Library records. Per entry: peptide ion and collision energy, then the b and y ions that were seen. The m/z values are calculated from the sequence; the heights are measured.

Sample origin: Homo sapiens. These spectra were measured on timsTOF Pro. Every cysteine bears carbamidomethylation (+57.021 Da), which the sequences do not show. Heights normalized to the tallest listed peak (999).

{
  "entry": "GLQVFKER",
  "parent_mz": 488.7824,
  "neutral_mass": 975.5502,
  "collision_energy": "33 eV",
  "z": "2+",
  "mz": [299.171, 304.162, 432.257, 579.325, 678.393, 806.452],
  "i": [999, 321, 465, 339, 833, 379],
  "ion": ["b3", "y2", "y3", "y4", "y5", "y6"]
}

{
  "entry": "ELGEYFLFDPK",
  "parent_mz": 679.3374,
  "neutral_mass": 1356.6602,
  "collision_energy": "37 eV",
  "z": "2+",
  "mz": [243.134, 244.166, 300.155, 359.193, 429.198, 506.261, 619.345, 739.330, 766.413, 852.414, 929.477, 1058.519, 1115.541],
  "i": [791, 599, 348, 565, 400, 999, 947, 530, 799, 304, 217, 226, 739],
  "ion": ["b2", "y2", "b3", "y3", "b4", "y4", "y5", "b6", "y6", "b7", "y7", "y8", "y9"]
}

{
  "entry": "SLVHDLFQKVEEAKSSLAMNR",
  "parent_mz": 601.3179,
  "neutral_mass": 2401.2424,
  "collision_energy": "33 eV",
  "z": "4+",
  "mz": [420.202, 491.239, 552.278, 604.324, 648.851, 667.840, 691.356, 731.888, 778.388, 795.917, 812.938, 940.489, 977.520, 1235.605],
  "i": [658, 395, 999, 511, 852, 782, 163, 651, 859, 441, 689, 302, 380, 325],
  "ion": ["y3", "y4", "b5", "y5", "b11++", "y12++", "y6", "y13++", "y7", "y14++", "b14++", "b8", "y9", "y11"]
}

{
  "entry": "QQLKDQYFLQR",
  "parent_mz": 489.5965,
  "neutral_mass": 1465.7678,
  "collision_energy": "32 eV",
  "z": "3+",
  "mz": [257.124, 303.178, 416.262, 549.291, 563.330, 613.330, 726.393, 854.452, 969.479],
  "i": [496, 903, 583, 999, 991, 639, 807, 807, 392],
  "ion": ["b2", "y2", "y3", "y8++", "y4", "b5", "y5", "y6", "y7"]
}

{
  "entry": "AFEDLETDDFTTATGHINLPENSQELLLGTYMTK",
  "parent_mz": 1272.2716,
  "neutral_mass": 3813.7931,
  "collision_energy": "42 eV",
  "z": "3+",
  "mz": [700.333, 813.906, 862.432, 918.974, 921.384, 926.502, 1046.479, 1168.628, 1215.620, 1266.144, 1284.527],
  "i": [714, 483, 999, 714, 406, 659, 746, 790, 560, 626, 724],
  "ion": ["y6", "y14++", "y15++", "y16++", "b8", "y8", "b19++", "y10", "y22++", "y23++", "b11"]
}

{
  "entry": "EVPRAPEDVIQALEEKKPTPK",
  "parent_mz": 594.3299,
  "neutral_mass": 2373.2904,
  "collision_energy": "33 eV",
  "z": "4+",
  "mz": [244.166, 442.266, 535.316, 553.309, 570.361, 570.835, 634.864, 691.406, 698.456, 827.499, 894.432, 956.541, 1140.662, 1268.721],
  "i": [880, 889, 972, 82, 770, 578, 999, 861, 779, 183, 798, 550, 293, 321],
  "ion": ["y2", "y4", "y9++", "b5", "y5", "y10++", "y11++", "y12++", "y6", "y7", "b8", "y8", "y10", "y11"]
}